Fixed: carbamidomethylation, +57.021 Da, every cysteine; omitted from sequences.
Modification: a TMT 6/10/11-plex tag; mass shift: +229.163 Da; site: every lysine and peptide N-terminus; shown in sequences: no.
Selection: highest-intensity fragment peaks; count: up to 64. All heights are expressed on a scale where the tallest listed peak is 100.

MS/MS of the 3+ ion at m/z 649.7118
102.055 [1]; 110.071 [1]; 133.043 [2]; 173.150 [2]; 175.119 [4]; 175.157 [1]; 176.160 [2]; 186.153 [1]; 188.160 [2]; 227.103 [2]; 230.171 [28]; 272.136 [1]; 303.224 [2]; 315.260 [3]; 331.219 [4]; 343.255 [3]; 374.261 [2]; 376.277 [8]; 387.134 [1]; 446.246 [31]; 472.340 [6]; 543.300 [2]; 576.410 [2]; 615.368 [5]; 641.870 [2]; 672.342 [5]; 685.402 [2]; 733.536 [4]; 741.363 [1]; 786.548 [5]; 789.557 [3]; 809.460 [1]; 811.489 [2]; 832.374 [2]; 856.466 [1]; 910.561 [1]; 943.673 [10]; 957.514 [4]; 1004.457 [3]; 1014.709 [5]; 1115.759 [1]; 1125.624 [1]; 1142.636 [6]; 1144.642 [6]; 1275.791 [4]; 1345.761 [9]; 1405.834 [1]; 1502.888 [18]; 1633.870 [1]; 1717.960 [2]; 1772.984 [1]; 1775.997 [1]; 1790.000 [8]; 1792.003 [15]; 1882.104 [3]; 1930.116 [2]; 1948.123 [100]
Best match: TDPECTAPIKK (high)
Modified residues: only the fixed ones; Molecular formula: C77[13C]12H150N17[15N]3O25S; Calculated mass: 1946.1115 Da; Mass error: +1.0 ppm; Bonds covered: 9 of 10; Protein match: Cap-specific mRNA (nucleoside-2'-O-)-methyltransferase 1 (CMTR1, Q8N1G2); Protein positions: 5-15; Taxon: Homo sapiens; Observed mass: 1946.114 Da; Stretches of unproven order: P8-I9
Assigned peaks:
  446.246 b2
  230.171 intact tag
  943.673 y4
  376.277 y1
  472.340 y4(2+)
  672.342 b4
  1014.709 y5
  1275.791 y7
  733.536 y2
  331.219 b1
  1004.457 b7
  543.300 b3
  303.224 a1
  133.043 immonium C(cam)
  832.374 b5
  387.134 int PEC
  1115.759 y6
  102.055 immonium E

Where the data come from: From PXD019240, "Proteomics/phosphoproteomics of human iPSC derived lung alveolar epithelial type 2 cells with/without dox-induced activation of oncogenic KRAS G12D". Material from Homo sapiens was analysed. Recorded for this sample: strain: iPSC line with NKX2-1 GFP and SFTPC tdTomato reporters; material: iPSC-derived alveolar epithelial type 2 cells; genotype: doxycycline-inducible KRAS G12D in AAVS1; extract: whole proteome; tmt mix: doxycycline vs vehicle. Cleaved with trypsin. Instrument for these spectra: Q Exactive HF-X. Where isotope peaks gave a fragment's charge, it was converted to its singly charged m/z.